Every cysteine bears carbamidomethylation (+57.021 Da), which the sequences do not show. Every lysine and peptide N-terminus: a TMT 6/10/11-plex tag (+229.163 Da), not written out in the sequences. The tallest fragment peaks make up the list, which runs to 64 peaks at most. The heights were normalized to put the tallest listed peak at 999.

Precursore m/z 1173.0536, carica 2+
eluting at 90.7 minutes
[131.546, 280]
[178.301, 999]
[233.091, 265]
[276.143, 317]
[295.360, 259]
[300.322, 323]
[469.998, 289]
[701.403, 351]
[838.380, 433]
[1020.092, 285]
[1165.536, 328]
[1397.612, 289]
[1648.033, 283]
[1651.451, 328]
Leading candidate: RDCWTVAFGNAYNQEER 60%
Measured neutral mass: 2344.093 Da
Fragment ions:
* 838.380 = y6

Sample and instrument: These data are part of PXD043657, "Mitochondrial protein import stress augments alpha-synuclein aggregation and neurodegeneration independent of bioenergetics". The analysed material came from Mus musculus. Mouse model of Parkinson disease expressing A53T alpha-synuclein was compared with the same model carrying a mild mitochondrial protein import clogger (Ant1 mutant). Detergent-insoluble fractions of spinal cord were analysed by TMT proteomics to find co-aggregating mitochondrial proteins. Sample conditions: material: spinal cord, Triton X-100 insoluble fraction; extract: 0.5% Triton X-100 insoluble fraction. The protease here was trypsin. Spectrometer: Orbitrap Fusion Lumos.